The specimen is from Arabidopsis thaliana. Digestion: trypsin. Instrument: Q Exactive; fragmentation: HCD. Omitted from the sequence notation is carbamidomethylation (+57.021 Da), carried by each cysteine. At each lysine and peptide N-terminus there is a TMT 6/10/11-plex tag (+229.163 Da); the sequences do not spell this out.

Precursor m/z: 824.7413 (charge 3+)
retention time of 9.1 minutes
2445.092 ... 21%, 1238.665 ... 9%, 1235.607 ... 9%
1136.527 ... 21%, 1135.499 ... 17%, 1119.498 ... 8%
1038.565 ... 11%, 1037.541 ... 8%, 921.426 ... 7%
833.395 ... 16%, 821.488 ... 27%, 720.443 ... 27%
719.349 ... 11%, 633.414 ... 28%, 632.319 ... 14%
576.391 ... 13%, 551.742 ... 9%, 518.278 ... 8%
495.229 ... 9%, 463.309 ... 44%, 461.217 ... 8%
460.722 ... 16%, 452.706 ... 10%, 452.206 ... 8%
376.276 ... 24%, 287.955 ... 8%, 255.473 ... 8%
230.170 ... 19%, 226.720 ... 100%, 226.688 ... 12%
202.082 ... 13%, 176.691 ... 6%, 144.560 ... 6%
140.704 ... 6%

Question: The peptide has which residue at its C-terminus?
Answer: K (lysine).

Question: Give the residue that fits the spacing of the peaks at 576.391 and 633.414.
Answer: The spacing comes out at 57.023. That corresponds to glycine (G), residue mass 57.021.

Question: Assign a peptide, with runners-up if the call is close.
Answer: SGGSNSNSSQVNSSETSGLSK - 99%

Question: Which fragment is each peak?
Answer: 376.276 = y1, 463.309 = y2, 576.391 = y3, 633.414 = y4, 720.443 = y5, 821.488 = y6, 518.278 = b4, 632.319 = b5, 719.349 = b6, 833.395 = b7, 1135.499 = b10, 202.082 = SN internal, 230.170 = whole tag